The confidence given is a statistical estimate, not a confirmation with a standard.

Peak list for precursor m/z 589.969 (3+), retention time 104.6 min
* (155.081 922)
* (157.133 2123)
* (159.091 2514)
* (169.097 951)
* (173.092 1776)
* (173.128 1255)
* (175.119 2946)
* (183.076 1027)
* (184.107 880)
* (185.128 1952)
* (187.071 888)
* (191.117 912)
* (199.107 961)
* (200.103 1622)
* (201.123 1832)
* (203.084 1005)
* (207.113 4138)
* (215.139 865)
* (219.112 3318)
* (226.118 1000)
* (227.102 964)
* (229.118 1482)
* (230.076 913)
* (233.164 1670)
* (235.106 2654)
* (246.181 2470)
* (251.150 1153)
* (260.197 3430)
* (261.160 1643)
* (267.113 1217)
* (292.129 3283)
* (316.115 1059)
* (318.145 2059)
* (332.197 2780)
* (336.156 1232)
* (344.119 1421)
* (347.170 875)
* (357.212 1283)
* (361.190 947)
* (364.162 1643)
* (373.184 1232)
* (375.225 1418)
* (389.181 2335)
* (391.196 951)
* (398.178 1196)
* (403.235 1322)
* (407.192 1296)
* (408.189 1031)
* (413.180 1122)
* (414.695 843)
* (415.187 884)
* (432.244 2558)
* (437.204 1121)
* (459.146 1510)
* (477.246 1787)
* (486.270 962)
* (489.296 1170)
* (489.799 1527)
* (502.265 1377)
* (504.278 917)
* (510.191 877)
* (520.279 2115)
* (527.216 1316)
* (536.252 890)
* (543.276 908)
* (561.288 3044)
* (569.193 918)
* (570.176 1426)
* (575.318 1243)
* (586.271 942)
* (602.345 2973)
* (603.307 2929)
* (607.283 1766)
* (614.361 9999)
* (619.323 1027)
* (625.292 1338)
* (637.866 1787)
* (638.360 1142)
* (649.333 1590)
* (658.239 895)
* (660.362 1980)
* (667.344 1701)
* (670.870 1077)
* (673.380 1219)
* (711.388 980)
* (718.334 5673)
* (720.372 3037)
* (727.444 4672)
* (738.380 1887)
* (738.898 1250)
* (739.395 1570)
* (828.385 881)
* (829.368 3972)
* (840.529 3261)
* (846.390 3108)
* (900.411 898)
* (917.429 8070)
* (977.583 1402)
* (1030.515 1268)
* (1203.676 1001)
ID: YATAIFAIAQDNNDLK
Confidence: very high
Modifications: none
Monoisotopic mass: 1766.8839 Da
From protein: ATP synthase subunit delta (atpH, Q5LNN8)
Identified fragments: a2 = 207.11 | b2 = 235.11 | y2 = 260.20 | b3-H2O = 318.15 | internal-AIF = 332.20 | b3 = 336.16 | internal-DNN = 344.12 | y3-H2O = 357.21 | y3 = 375.23 | b4-H2O = 389.18 | internal-AIFA = 403.24 | b4 = 407.19 | y7-H2O^2 = 414.70 | y7-NH3^2 = 415.19 | internal-DNND = 459.15 | b5-H2O = 502.27 | b5 = 520.28 | y5 = 603.31 | b6-H2O = 649.33 | b6 = 667.34 | y6 = 718.33 | b7-H2O = 720.37 | b7 = 738.38 | y7-H2O = 828.39 | y7-NH3 = 829.37 | y7 = 846.39 | y8-NH3 = 900.41 | y8 = 917.43 | y9 = 1030.52

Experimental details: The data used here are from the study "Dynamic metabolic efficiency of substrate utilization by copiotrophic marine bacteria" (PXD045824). Species in the dataset: Alteromonas macleodii and Ruegeria pomeroyi DSS-3. Sample details: strain: DSS-3; material: cells; medium: acetate. Peptides were produced with trypsin as the protease. Note that the instrument was Orbitrap Fusion.